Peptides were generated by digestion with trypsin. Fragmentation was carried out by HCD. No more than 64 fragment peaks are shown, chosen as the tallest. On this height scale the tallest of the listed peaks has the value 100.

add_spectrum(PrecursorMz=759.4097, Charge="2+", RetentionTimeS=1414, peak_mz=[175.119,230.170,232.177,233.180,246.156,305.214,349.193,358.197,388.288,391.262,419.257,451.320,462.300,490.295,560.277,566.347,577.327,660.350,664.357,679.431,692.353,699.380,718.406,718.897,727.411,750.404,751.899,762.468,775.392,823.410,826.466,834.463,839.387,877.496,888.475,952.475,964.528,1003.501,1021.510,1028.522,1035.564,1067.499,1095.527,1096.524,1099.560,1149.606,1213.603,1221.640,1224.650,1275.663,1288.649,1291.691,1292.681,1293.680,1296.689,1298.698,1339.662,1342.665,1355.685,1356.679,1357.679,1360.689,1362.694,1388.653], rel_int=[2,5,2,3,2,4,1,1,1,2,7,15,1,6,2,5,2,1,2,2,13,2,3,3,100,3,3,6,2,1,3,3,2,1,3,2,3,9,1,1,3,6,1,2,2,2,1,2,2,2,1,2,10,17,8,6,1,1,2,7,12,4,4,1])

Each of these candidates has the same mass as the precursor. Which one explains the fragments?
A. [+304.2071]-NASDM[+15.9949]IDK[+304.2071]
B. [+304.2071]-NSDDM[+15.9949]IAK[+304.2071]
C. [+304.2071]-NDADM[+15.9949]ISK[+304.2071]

Result: A, [+304.2071]-NASDM[+15.9949]IDK[+304.2071]. Tally of matched b and y ions: 13 for A, 4 for B and 4 for C.

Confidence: confident
Labelled peaks:
451.320 y1 +K[+304.2071]
566.347 y2 +D
679.431 y3 +I
826.466 y4 +M[+15.9949]
1028.522 y6 +SD
1099.560 y7 +A
419.257 b1 +[+304.2071]-N
490.295 b2 +A
577.327 b3 +S
692.353 b4 +D
839.387 b5 +M[+15.9949]
952.475 b6 +I
1067.499 b7 +D
762.468 y4-CH4SO
877.496 y5-CH4SO
964.528 y6-CH4SO
1035.564 y7-CH4SO
775.392 b5-CH4SO
888.475 b6-CH4SO
1003.501 b7-CH4SO
391.262 a1
462.300 a2
664.357 a4
727.411 prec-CH4SO^2+
750.404 prec-H2O^2+
305.214 cleaved tag